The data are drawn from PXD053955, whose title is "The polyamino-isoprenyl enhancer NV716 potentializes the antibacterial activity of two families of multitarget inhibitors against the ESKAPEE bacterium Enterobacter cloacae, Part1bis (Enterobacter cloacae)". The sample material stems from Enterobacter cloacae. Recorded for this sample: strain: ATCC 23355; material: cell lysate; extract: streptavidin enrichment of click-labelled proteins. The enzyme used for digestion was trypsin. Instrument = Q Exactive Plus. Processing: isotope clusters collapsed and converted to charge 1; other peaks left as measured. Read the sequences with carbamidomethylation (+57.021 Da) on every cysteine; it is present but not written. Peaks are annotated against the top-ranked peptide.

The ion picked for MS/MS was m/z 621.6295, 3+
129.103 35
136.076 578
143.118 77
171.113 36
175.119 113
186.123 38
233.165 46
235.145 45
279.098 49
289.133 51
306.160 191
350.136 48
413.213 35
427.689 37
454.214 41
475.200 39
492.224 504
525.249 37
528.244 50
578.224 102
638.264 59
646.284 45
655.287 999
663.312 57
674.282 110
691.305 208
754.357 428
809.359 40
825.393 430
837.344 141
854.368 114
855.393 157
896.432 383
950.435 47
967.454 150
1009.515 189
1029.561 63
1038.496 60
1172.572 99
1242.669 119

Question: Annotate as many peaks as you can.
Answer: 136.076 -> imm(Y) | 143.118 -> int. AV-CO | 171.113 -> int. AV | 175.119 -> y1+ | 279.098 -> b2+ | 289.133 -> y2-NH3+ | 306.160 -> y2+ | 350.136 -> b3+ | 413.213 -> int. ANNI | 475.200 -> y4-NH3+ | 492.224 -> y4+ | 578.224 -> b5+ | 638.264 -> y5-NH3+ | 655.287 -> y5+ | 663.312 -> a6+ | 674.282 -> b6-NH3+ | 691.305 -> b6+ | 754.357 -> y6+ | 825.393 -> y7+ | 837.344 -> b7-NH3+ | 854.368 -> b7+ | 896.432 -> y8+ | 950.435 -> b8-NH3+ | 967.454 -> b8+ | 1009.515 -> y9+ | 1038.496 -> b9+ | 1172.572 -> y10+

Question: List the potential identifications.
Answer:
- YDANNIYLAAVYGEMR, 0.99

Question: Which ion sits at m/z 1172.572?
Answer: m/z 1172.572 is y10+: the last 10 residues (YLAAVYGEMR), charge 1+.

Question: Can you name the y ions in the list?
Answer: y1, y2, y4, y5, y6, y7, y8, y9 and y10.

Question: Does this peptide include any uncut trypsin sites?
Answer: Missed cleavages: none.